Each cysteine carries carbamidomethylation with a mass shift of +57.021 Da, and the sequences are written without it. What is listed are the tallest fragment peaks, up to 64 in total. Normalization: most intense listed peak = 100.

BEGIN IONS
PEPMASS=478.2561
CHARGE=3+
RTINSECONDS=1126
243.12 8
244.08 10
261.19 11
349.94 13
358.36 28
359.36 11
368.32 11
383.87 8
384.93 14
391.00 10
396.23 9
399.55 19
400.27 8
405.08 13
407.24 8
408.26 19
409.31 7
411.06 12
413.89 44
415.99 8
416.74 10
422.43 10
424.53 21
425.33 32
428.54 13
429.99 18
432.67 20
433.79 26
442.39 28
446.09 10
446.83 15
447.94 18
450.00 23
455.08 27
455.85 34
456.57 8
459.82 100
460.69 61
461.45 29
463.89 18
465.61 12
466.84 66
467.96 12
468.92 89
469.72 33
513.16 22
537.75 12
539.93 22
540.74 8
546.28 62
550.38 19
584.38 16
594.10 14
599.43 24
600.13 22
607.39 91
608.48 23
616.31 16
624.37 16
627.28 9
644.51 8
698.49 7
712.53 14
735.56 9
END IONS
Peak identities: y2 261.19, y3 408.26, y5 550.38, y6 607.39, y7 735.56, y7++ 368.32, y8++ 425.33, y10++ 546.28, y12++ 624.37, b6 584.38, b7 698.49, b7++ 349.94, b8++ 413.89, b9++ 442.39, b10-H2O++ 468.92, b3 or y2-H2O 243.12, y6 isotope 608.48
Sequence: GKGVLENQGAAFNK 99%
Elemental formula: C62H101N19O20 | Calculated mass: 1431.7470 Da | Precursor error: -0.4 ppm | Intensity explained: 35% | Bond coverage: 8 of 13 | Measured neutral mass: 1431.746 Da

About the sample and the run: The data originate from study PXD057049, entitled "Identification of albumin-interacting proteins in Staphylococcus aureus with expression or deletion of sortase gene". This sample is of Staphylococcus aureus origin. Sample conditions: genotype: wild type; treatment: albumin bait; extract: albumin pull-down. The enzyme used for digestion was trypsin. Acquisition details: instrument LTQ Orbitrap Elite, fragmentation CID. MS2 resolution: low (0.5 m/z tolerance).